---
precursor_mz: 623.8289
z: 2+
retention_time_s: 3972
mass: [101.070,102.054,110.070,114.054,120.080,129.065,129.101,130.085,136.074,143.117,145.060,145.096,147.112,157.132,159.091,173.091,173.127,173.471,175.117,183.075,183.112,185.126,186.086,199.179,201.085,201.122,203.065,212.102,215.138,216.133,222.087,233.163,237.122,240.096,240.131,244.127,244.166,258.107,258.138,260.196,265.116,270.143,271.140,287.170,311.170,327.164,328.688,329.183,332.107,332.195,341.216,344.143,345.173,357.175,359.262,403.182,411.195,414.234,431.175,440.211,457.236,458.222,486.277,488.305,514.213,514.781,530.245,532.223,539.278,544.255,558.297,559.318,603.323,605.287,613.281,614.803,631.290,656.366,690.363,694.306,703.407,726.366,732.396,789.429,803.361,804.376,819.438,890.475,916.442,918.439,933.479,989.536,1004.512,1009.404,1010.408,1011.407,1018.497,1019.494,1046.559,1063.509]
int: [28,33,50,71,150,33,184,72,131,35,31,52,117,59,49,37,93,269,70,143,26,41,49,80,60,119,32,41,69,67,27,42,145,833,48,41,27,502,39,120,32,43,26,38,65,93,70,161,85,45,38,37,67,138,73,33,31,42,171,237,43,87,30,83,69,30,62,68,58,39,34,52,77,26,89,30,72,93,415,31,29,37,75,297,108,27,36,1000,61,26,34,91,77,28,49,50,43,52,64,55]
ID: (+42.01)-ASGVTVSDEVIK 0.99
PTMs: acetylation on the N-terminus; Elemental formula: C53H91N13O21; Precursor error: -1.6 ppm; Explained intensity: 60%; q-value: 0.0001; Neutral mass: 1245.643 Da
Explained peaks: y8 890.475, b3-H2O 240.096, b3 258.107, y6 690.363, y7 789.429, b5-H2O 440.211, y1-H2O 129.101, VSDE internal 431.175, b2-H2O 183.075, b4 357.175, y2 260.196, VT internal 201.122, y1 147.112, VT-CO internal 173.127, y9 989.536, b5 458.222, SDE internal 332.107, y4 488.305, y5 603.323, y3 359.262, y1-NH3 130.085, b1 114.054, SGVT internal 345.173, y10 1046.559, b2 201.085, b6-H2O 539.278, SGV internal 244.127, DEV internal 344.143, a2 173.091, y11-H2O++ 558.297, imm E 102.054, TVSD internal 403.182, SD internal 203.065, SG internal 145.060, y10-H2O++ 514.781, VT-H2O internal 183.112

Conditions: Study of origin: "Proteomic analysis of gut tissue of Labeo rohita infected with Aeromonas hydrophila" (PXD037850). Derived from Labeo rohita. Recorded for this sample: material: intestine tissue; treatment: vehicle (PBS injection); time: 48 hours post infection. Protein cleavage by trypsin. Instrument = Orbitrap Fusion; fragmentation = HCD.